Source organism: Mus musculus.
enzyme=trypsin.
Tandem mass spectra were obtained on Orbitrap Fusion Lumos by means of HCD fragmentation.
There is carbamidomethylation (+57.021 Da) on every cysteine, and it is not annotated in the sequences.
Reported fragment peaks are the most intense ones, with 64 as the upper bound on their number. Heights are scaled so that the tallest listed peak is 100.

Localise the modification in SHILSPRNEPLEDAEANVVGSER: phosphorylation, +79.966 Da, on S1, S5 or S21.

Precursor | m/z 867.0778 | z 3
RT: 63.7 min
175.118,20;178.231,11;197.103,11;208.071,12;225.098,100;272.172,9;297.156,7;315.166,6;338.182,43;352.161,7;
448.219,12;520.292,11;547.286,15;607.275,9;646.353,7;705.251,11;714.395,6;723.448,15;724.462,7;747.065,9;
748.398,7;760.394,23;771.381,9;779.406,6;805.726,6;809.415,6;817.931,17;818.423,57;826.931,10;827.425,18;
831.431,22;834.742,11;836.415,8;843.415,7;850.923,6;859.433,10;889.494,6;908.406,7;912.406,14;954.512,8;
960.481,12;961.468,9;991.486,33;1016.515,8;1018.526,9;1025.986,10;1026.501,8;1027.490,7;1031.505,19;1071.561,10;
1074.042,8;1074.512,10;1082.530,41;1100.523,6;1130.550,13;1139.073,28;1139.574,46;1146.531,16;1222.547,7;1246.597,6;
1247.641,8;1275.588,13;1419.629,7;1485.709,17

Assigned site S5: SHILS(ph)PRNEPLEDAEANVVGSER. The assignment to S5 agrees with b2 at 225.098 and b3 at 338.182, while the assignment to S1 does not. Supporting ion data: y7 at 760.394, y8 at 831.431 and y18++ at 991.486. Fit: S5, not S21.

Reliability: near certain, 99%
Fragment annotation: 175.118 y1, 197.103 a2, 225.098 b2, 315.166 y6-NH3++, 338.182 b3, 448.219 y4, 520.292 b5-H3PO4, 547.286 y5, 646.353 y6, 760.394 y7, 771.381 b14-H3PO4++, 831.431 y8, 960.481 y9, 991.486 y18++, 1016.515 b9-H3PO4, 1025.986 y19-H3PO4++, 1031.505 y10, 1082.530 y20-H3PO4++, 1139.073 y21-H3PO4++, 1139.574 y21-H3PO4++ 13C, 1146.531 y11, 1275.588 y12, 1485.709 y14